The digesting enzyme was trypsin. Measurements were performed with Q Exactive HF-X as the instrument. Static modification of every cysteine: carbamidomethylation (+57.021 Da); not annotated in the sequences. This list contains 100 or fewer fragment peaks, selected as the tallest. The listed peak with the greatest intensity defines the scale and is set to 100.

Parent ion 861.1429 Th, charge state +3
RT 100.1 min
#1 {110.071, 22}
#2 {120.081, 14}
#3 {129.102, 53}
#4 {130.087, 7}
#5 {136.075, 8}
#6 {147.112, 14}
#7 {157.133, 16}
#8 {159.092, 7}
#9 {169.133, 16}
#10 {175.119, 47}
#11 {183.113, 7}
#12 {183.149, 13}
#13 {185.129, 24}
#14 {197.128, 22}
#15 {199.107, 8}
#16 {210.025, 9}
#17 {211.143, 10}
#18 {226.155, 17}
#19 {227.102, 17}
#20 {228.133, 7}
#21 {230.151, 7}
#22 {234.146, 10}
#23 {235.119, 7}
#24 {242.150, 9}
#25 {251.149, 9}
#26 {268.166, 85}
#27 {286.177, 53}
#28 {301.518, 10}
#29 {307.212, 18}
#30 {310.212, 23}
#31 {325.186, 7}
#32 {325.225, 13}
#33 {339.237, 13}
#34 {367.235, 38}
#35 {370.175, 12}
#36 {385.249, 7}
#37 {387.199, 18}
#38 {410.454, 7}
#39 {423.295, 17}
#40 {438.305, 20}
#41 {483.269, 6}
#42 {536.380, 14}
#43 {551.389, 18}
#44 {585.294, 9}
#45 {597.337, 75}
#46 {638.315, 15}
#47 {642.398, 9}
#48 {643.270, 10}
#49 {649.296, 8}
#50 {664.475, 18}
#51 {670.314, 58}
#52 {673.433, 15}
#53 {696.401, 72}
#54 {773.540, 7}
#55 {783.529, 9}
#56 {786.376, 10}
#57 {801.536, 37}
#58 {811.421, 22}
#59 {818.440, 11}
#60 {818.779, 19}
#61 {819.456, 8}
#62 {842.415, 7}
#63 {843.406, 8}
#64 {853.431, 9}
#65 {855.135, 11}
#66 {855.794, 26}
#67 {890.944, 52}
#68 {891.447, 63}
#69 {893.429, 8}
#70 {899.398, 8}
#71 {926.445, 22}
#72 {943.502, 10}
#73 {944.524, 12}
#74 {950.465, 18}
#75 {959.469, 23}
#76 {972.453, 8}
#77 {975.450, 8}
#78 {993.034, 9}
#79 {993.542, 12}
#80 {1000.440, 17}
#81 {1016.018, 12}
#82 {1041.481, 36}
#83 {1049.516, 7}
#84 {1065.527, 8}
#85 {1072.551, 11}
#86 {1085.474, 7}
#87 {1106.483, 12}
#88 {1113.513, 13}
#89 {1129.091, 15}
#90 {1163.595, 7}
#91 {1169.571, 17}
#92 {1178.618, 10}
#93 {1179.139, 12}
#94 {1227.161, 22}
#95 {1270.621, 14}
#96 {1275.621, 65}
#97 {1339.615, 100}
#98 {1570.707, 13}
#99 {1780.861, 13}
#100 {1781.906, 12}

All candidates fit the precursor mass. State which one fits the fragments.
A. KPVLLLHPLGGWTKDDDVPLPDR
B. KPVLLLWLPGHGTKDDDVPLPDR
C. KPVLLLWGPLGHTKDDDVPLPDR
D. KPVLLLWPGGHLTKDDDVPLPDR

A

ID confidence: secure
Ions assigned:
110.071	imm H
159.092	imm W
175.119	y1
211.143	b4-NH3(2+)
226.155	b2
228.133	int LGG
268.166	int PLG
307.212	b3-H2O
310.212	int PVL
325.186	int PLGG
325.225	b3
370.175	y3-NH3
387.199	y3
423.295	int PVLL
438.305	b4
536.380	int PVLLL
551.389	b5
585.294	y10(2+)
597.337	y5
664.475	b6
673.433	int PVLLLH
696.401	y6
773.540	a7
783.529	b7-H2O
801.536	b7
811.421	y7
818.440	y22(3+)
818.779	y22(3+) isotope
842.415	y15(2+)
855.135	precursor-H2O(3+)
890.944	y16(2+)
891.447	y16(2+) isotope
926.445	y8
943.502	b17(2+)
950.465	y17-H2O(2+)
959.469	y17(2+)
993.034	b18(2+)
993.542	b18(2+) isotope
1016.018	y18(2+)
1041.481	y9
1072.551	y19(2+)
1129.091	y20(2+)
1169.571	y10
1178.618	y21(2+)
1227.161	y22(2+)
1270.621	y11
1780.861	y16